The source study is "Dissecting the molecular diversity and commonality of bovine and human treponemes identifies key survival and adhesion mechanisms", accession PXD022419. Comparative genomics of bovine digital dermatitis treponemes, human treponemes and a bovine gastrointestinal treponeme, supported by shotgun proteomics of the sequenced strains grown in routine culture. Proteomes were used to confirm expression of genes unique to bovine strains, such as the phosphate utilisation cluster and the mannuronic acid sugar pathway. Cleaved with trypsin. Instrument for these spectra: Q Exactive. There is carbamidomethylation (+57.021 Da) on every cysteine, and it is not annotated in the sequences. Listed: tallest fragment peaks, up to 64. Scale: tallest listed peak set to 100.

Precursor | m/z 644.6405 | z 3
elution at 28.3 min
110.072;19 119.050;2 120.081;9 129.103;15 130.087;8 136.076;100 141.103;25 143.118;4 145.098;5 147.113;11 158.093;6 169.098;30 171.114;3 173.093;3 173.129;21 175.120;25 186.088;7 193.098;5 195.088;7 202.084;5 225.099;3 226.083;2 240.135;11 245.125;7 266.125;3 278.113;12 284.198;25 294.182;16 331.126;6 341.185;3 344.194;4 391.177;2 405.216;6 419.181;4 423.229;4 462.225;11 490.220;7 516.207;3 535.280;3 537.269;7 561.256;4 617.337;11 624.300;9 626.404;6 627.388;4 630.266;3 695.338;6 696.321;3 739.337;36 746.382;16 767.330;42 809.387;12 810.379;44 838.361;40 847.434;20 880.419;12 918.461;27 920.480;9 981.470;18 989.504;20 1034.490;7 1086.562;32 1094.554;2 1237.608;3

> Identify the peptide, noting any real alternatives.
GGYASHGHAITANASNEFK
Estimated confidence: 99%
Close rivals: none

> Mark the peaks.
mz,ion
136.076,immonium Y
767.330,b_8
838.361,b_9
110.072,immonium H
981.470,y_9
294.182,y_2
129.103,y_1-H2O
278.113,b_3
809.387,y_7
880.419,y_8
147.113,y_1
624.300,y_5
120.081,immonium F
130.087,y_1-NH3
1034.490,b_11-H2O
186.088,internal AN
537.269,y_4
195.088,internal HG
405.216,y_3-H2O
331.126,internal SNE
158.093,internal AN-CO
695.338,y_6
145.098,internal TA-CO
202.084,internal SN
419.181,internal SHGH
423.229,y_3
225.099,internal SH
173.093,internal TA
630.266,b_7
266.125,internal GHA
1094.554,y_10

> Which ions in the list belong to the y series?
y1, y2, y3, y4, y5, y6, y7, y8, y9 and y10.

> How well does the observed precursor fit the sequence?
The theoretical m/z is 644.6380, which gives an error of +3.9 ppm.

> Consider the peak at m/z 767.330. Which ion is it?
The peak at m/z 767.330 belongs to b_8, i.e. the first 8 residues (GGYASHGH), charge 1+.

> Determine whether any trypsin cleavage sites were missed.
Zero.